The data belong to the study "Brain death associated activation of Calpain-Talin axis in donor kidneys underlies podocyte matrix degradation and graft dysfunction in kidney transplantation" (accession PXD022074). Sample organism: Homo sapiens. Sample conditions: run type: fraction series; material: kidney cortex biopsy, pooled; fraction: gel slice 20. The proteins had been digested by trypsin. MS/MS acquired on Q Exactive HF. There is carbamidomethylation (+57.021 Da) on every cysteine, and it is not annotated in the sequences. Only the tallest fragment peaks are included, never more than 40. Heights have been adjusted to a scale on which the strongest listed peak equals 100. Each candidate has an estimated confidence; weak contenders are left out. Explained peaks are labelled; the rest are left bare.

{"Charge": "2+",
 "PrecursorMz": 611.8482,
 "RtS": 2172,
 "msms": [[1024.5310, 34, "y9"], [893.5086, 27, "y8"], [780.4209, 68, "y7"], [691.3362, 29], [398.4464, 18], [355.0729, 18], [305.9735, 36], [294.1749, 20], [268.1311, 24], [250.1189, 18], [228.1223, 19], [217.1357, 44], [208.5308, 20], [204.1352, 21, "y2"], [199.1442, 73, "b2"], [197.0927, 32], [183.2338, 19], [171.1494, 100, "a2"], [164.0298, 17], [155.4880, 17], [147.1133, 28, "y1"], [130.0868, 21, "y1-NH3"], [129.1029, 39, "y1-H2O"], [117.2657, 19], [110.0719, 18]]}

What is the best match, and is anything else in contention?
- VVMLGKEYVGK - 99%

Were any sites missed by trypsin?
The peptide has 1, after K6.

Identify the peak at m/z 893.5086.
The annotation at m/z 893.5086 is y8, which stands for the last 8 residues (LGKEYVGK), charge 1+.